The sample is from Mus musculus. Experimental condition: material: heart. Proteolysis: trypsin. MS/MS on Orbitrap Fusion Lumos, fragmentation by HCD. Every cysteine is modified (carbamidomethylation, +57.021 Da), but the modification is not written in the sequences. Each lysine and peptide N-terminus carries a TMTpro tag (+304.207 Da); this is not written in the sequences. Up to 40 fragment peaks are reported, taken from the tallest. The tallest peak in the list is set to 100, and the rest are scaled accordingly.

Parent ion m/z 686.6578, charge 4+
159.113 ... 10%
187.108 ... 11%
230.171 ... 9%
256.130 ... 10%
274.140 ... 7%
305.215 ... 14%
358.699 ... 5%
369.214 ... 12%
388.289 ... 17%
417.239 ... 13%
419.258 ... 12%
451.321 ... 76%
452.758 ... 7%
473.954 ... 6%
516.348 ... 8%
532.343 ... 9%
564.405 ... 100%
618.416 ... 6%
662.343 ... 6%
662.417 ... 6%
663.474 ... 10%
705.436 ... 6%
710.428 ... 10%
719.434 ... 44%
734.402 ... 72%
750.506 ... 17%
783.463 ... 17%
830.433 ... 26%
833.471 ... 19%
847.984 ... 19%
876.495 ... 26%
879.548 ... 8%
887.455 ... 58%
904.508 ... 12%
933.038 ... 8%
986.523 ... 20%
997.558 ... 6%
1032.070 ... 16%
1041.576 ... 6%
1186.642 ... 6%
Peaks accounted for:
y1 +K 451.321
y2 +L 564.405
y3 +V 663.474
y4 +S 750.506
y5 +E 879.548
b1 +N 419.258
b2 +L 532.343
b4 +SD 734.402
b5 +V 833.471
b6 +A 904.508
b8^2 +TK 719.434
b9^2 +Q 783.463
b10^2 +E 847.984
b11^2 +G 876.495
b12^2 +L 933.038
b13^2 +E 997.558
b8-18^2 710.428
b14-18^2 1032.070
int SV-28 159.113
int SV 187.108
int TKQ 662.417
cleaved tag 305.215
Leading candidate: NLSDVATKQEGLESVLK
How sure: very strong
Modifications: only the fixed ones
Elemental formula: C102[13C]21H210N24[15N]6O38
Error: +2.6 ppm
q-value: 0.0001
From protein: Junction plakoglobin (Jup, Q02257)
Protein's organism: Mus musculus
Stretches of unproven order: S3-D4, T7-K8